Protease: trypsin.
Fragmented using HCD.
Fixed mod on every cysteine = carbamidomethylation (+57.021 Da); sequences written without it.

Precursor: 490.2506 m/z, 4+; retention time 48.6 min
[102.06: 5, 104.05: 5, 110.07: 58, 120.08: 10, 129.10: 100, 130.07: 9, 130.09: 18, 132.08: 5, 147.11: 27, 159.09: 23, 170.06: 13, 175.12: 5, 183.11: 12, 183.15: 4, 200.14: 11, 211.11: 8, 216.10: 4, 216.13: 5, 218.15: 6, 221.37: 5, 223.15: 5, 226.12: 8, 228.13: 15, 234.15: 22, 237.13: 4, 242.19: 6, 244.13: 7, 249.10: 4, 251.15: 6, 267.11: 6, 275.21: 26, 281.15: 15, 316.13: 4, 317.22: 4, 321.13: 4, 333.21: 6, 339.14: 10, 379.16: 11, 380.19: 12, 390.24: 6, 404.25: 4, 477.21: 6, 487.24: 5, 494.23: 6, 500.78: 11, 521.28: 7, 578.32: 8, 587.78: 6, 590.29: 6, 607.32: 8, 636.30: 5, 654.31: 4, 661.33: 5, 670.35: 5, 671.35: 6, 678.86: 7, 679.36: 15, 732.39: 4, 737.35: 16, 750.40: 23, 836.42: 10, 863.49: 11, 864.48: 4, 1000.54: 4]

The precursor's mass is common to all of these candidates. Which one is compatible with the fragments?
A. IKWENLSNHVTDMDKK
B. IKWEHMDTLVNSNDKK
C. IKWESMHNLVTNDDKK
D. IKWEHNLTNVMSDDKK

Which one? A, IKWENLSNHVTDMDKK. Matched b and y ion counts: 11 for A, 4 for B, 5 for C and 4 for D.

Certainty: high
Ions assigned: 147.11 y1 +K | 275.21 y2 +K | 390.24 y3 +D | 521.28 y4 +M | 636.30 y5 +D | 737.35 y6 +T | 836.42 y7 +V | 487.24 y8++ +H | 587.78 y10++ +SN | 242.19 b2 +IK | 671.35 b5 +WEN | 129.10 y1-H2O | 130.09 y1-NH3 | 321.13 internal SNH-H2O | 339.14 internal SNH | 102.06 imm(E) | 104.05 imm(M) | 110.07 imm(H) | 159.09 imm(W)
Apparently also in the isolation window: LNLEHIATSSAVSK, charge 3, m/z 490.60; its peaks: 228.13 b2 | 234.15 y2 | 333.21 y3 | 404.25 y4 | 578.32 y6 | 607.32 b5 | 679.36 y7 | 750.40 y8 | 1000.54 y10